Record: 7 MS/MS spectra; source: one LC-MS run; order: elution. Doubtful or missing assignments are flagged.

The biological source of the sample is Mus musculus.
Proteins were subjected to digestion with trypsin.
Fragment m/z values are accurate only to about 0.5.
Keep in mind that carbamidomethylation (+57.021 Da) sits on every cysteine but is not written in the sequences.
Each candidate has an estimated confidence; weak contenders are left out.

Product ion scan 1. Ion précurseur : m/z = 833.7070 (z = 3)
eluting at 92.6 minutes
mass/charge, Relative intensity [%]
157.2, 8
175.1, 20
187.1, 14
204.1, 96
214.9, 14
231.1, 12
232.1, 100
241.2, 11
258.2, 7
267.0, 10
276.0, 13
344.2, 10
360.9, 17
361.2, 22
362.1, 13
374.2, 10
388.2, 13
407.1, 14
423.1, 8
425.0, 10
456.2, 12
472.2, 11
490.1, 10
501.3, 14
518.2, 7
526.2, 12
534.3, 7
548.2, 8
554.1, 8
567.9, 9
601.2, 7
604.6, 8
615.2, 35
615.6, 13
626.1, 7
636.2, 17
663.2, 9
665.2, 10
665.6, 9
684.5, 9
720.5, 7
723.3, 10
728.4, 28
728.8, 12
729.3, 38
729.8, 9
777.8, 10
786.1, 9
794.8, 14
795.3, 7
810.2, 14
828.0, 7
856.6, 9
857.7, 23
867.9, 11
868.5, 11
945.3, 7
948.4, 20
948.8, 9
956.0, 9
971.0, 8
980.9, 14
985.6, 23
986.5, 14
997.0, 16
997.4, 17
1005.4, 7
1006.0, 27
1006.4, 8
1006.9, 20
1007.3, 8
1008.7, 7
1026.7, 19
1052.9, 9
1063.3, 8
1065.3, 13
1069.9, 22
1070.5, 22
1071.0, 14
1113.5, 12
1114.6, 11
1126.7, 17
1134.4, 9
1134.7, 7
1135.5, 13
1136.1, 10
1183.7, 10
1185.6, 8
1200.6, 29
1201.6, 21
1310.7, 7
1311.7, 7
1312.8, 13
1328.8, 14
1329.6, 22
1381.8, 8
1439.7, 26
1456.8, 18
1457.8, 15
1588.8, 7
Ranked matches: {"CAEENCFMQQSQ(deam)EKINLNVR": "low, 55%", "CAEENCFMQ(deam)QSQEKINLNVR": "very low, 20%", "CAEENCFMQQ(deam)SQEKINLNVR": "very low, 15%"}
Too few site-determining ions to place the modification firmly.
Ions assigned, taking the likeliest candidate: y1-H2O (157.2); y1 (175.1); a2 (204.1); b2 (232.1); b3 (361.2); y3 (388.2); b4-H2O (472.2); b4 (490.1); y4 (501.3); y10 2+ (601.2); y5 (615.2); y11 2+ (665.6); y12-H2O 2+ (720.5); y6 (728.4); y12 2+ (729.3); y13 2+ (794.8); prec-H2O 3+ (828.0); y7 (856.6); y14 2+ (868.5); y15 2+ (948.4); y8 (985.6); y8 isotope (986.5); y16 2+ (1005.4); y17 2+ (1069.9); b18 2+ (1113.5); y18 2+ (1134.4); y11-H2O (1311.7); y11 (1329.6); y13 (1588.8)

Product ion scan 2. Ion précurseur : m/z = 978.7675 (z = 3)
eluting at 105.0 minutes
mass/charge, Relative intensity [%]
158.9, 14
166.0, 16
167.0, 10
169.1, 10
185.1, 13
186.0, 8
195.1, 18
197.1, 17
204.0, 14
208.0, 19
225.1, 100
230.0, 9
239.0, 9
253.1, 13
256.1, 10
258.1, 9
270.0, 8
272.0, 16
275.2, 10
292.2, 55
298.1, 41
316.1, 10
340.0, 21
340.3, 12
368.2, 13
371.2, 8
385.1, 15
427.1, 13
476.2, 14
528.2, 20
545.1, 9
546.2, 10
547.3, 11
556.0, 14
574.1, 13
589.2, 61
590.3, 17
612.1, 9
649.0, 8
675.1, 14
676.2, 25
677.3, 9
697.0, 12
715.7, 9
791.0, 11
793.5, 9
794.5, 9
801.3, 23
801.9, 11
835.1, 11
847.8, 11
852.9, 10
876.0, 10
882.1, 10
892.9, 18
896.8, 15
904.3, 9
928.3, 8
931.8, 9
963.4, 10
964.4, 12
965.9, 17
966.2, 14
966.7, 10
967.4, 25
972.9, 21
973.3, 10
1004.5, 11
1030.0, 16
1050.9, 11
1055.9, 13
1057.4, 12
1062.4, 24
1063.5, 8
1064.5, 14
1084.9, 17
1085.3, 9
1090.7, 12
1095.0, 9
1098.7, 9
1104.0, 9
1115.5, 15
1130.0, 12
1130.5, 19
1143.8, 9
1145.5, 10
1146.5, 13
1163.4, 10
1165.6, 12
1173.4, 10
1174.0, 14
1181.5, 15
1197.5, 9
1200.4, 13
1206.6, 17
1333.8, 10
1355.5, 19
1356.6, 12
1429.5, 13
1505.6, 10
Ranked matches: {"SHN(deam)SFTCQVTHEGDTVEKSLSPAECL": "very high, 99%"}
Ions assigned: a2 (197.1); b2 (225.1); y2 (292.2); b3 (340.0); b4 (427.1); a5 (546.2); b5 (574.1); y5 (589.2); y5 isotope (590.3); b6 (675.1); y6 (676.2); y6 isotope (677.3); b14 2+ (801.3); b8 (963.4); b17 2+ (965.9); prec-H2O 3+ (972.9); y9 (1004.5); b18 2+ (1030.0); y19 2+ (1050.9); b9 (1062.4); b9 isotope (1063.5); b19-H2O 2+ (1064.5); y10-H2O (1115.5); b20 2+ (1130.0); b10-H2O (1145.5); b10 (1163.4); b21 2+ (1174.0); y12 (1333.8); y24 2+ (1355.5); b12 (1429.5); y14 (1505.6)

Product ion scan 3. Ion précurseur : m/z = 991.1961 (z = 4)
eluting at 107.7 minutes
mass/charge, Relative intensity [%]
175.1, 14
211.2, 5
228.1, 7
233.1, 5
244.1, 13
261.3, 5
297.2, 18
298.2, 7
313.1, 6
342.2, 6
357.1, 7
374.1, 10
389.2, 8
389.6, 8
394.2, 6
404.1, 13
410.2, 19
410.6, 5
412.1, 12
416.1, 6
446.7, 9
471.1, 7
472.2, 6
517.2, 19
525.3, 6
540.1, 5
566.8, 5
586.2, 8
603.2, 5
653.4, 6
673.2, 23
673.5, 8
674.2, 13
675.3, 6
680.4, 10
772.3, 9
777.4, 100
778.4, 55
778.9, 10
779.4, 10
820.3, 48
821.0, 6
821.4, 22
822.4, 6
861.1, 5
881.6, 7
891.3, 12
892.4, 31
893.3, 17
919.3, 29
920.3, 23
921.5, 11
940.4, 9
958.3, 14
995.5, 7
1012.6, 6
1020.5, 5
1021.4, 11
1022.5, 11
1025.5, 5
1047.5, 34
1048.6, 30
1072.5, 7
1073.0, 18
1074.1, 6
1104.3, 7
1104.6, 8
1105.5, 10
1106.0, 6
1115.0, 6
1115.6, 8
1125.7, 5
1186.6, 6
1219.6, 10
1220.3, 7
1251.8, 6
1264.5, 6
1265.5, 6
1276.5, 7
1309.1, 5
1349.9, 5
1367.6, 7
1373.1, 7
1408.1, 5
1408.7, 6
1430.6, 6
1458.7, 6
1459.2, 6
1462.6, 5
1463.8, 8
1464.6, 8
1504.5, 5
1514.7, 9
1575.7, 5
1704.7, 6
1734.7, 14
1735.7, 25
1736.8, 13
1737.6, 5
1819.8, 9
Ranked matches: {"ARENSDFVQGN(deam)GADLQDPAKIPDEEDQEDPYLNDR": "high, 85%"}
Ions assigned: y1 (175.1); b2-NH3 (211.2); b2 (228.1); b3 (357.1); y6 2+ (389.6); y3 (404.1); y7 2+ (446.7); b4 (471.1); y4 (517.2); b6 (673.2); y5 (680.4); y6 (777.4); y6 isotope (778.4); b7 (820.3); a8 (891.3); y7 (892.4); y7 isotope (893.3); b8 (919.3); b18 2+ (958.3); y8 (1021.4); b9 (1047.5); y18 2+ (1073.0); b10 (1104.6); b21-H2O 2+ (1105.5); b11 (1219.6); y10 (1264.5); y10 isotope (1265.5); b12 (1276.5); b14 (1462.6); y12-H2O (1504.5); b15 (1575.7); y14 (1734.7)

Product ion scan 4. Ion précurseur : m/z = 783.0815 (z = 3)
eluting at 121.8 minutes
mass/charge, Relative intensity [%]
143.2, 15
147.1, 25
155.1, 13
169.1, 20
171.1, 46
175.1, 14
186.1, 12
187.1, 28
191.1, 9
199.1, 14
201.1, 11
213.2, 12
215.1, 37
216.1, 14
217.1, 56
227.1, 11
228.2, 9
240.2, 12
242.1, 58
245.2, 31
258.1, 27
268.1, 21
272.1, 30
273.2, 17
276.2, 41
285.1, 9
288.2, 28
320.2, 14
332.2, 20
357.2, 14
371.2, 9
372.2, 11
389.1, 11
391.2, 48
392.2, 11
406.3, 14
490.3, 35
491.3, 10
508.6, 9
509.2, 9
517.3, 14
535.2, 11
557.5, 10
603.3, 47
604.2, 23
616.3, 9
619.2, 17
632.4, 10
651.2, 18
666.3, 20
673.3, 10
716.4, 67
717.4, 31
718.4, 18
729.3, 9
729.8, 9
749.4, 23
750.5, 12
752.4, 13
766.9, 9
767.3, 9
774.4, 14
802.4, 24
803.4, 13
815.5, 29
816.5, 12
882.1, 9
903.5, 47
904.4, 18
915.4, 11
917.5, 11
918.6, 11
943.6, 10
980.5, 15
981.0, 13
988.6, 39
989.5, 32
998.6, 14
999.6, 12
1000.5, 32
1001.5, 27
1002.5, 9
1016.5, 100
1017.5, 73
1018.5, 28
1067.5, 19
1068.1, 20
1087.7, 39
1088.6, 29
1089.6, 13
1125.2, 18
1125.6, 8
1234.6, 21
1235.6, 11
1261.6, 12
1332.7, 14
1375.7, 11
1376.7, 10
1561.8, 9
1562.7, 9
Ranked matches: {"VN(deam)TNYRPGLPFSGQVLLVDEK": "high, 95%"}
Ions assigned: y1 (147.1); a2 (187.1); b2 (215.1); y2-H2O (258.1); y2 (276.2); y3 (391.2); y3 isotope (392.2); y4 (490.3); y4 isotope (491.3); b10 2+ (557.5); y5 (603.3); y5 isotope (604.2); y12 2+ (666.3); y6 (716.4); y6 isotope (717.4); b6 (749.4); b6 isotope (750.5); b14 2+ (766.9); y7 (815.5); b8 (903.5); b8 isotope (904.4); y8 (943.6); a9 (988.6); y9 (1000.5); b9 or y18 2+ (1016.5); y19 2+ (1067.5); y10 (1087.7); y10 isotope (1088.6); y11 (1234.6); y11 isotope (1235.6)

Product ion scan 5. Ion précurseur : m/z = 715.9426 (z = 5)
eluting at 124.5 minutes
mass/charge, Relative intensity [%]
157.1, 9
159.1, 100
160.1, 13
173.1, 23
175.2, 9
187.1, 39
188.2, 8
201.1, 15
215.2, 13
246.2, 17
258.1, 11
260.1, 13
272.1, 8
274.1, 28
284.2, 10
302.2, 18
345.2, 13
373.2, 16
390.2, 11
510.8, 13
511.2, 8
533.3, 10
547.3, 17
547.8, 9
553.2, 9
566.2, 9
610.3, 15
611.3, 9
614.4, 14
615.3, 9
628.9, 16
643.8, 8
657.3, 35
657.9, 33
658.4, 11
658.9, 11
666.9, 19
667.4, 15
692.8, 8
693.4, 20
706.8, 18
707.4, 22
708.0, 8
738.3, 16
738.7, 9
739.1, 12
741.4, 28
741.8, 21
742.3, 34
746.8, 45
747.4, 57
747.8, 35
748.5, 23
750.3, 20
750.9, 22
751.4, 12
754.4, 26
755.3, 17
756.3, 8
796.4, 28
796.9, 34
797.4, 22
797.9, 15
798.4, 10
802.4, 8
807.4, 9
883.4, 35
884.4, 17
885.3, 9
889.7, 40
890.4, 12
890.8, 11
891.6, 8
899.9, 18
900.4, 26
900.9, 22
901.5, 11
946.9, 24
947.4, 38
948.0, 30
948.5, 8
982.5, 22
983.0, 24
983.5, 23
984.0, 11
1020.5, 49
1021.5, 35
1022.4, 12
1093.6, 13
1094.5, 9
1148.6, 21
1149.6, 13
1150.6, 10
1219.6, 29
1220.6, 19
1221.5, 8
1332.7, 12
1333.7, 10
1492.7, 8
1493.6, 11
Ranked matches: {"TLKRN(deam)GMAGYYGVSLADWVCLAQHESNYNTR": "high, 85%", "TLKR(cit)NGMAGYYGVSLADWVCLAQHESNYNTR": "very low, 5%"}
Too few site-determining ions to place the modification firmly.
Ions assigned, taking the likeliest candidate: y1-H2O (157.1); immonium W (159.1); y1 (175.2); a2 (187.1); b2 (215.2); y3 (390.2); b10 2+ (547.3); y4 (553.2); y10 2+ (610.3); b5 (614.4); b11 2+ (628.9); b12 2+ (657.3); y5 (667.4); y12 2+ (746.8); y6 (754.4); y6 isotope (755.3); b7 (802.4); y7 (883.4); y7 isotope (884.4); y14 2+ (889.7); b17 2+ (899.9); y15 2+ (946.9); y16 2+ (982.5); y8 (1020.5); y8 isotope (1021.5); b10 (1093.6); b10 isotope (1094.5); y9 (1148.6); y9 isotope (1149.6); y10 (1219.6); y10 isotope (1220.6); y11 (1332.7); y11 isotope (1333.7); y12 (1492.7)

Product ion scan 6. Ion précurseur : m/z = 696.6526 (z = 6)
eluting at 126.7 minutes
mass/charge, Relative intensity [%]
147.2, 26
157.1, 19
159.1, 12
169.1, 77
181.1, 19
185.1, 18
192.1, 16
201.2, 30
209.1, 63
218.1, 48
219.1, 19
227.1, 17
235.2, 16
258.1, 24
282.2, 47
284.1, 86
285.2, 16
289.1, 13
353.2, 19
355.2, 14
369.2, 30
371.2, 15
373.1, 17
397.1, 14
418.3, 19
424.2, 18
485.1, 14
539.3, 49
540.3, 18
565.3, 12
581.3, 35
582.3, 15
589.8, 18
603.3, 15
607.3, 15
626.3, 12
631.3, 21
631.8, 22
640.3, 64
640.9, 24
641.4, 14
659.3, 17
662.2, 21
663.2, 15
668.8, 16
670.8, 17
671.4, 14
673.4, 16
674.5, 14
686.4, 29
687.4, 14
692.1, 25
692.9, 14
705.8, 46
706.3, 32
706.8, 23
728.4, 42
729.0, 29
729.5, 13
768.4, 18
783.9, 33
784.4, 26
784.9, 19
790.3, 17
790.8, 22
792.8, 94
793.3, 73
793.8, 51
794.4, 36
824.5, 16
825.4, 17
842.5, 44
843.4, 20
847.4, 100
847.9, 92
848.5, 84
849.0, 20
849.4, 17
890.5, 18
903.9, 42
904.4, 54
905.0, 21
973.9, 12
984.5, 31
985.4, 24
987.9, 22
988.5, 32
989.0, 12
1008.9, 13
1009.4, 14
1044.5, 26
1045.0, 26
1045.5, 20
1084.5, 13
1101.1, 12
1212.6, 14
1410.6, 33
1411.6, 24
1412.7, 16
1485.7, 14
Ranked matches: {"AHCLSEVEHDTMPADLPAIAADFVEDQEVCKN(deam)YAEAK": "high, 85%"}
Ions assigned: y1 (147.2); a2 (181.1); b3 2+ (185.1); y2-NH3 (201.2); b2 (209.1); y2 (218.1); b3 (369.2); y4 (418.3); y5 (581.3); y5 isotope (582.3); b10 2+ (589.8); b11 2+ (640.3); y11 2+ (670.8); b12 2+ (705.8); y13 2+ (792.8); y7 (824.5); y14 2+ (842.5); b15 2+ (847.4); b16 2+ (903.9); y8 (984.5); y8 isotope (985.4); b18 2+ (987.9); y17 2+ (1008.9); y18 2+ or b19 2+ (1044.5); y19 2+ (1101.1); y10 (1212.6); b12 (1410.6); b12 isotope (1411.6)

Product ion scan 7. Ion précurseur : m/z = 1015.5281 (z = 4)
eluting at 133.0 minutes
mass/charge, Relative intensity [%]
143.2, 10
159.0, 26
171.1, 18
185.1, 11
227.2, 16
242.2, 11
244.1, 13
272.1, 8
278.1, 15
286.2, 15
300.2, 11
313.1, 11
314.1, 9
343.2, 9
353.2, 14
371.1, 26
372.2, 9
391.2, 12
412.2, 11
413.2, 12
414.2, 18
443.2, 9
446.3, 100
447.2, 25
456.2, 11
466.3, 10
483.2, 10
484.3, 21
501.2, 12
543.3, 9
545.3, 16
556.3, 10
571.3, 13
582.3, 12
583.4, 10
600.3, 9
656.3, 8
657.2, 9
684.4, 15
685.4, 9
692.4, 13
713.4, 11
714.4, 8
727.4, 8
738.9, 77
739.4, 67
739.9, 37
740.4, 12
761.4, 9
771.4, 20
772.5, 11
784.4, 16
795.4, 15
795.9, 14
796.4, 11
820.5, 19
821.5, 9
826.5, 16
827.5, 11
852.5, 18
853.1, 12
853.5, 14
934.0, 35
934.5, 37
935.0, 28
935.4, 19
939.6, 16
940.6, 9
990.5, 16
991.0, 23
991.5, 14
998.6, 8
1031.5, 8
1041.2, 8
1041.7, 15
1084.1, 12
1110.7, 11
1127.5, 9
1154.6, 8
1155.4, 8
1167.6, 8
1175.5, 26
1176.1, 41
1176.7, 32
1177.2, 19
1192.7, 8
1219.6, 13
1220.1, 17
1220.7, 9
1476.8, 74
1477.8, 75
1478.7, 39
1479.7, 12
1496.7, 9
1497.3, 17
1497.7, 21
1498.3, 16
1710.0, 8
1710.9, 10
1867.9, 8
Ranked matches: {"AVDQSVLLLKPESELSPSWIYNLPGMQQN(deam)KFVPSSR": "low, 60%", "AVDQSVLLLKPESELSPSWIYNLPGMQ(deam)QNKFVPSSR": "very low, 20%", "AVDQSVLLLKPESELSPSWIYNLPGMQQ(deam)NKFVPSSR": "very low, 15%"}
Too few site-determining ions to place the modification firmly.
Ions assigned, taking the likeliest candidate: a2 (143.2); immonium W (159.0); b2 (171.1); y2-H2O (244.1); b3 (286.2); b4 (414.2); y4 (446.3); y4 isotope (447.2); b5-H2O (483.2); b5 (501.2); y5 (545.3); b6-H2O (582.3); b6 (600.3); y6 (692.4); b7 (713.4); y13 2+ (738.9); y14 2+ (795.4); y7 (820.5); y7 isotope (821.5); b8 (826.5); b8 isotope (827.5); y15 2+ (852.5); y16 2+ (934.0); b9 (939.6); b9 isotope (940.6); y17 2+ (990.5); b19-H2O 2+ (1031.5); y19 2+ (1127.5); y20 2+ (1175.5); y13 (1476.8); y13 isotope (1477.8); y26 2+ (1496.7); b16 (1710.0); b16 isotope (1710.9)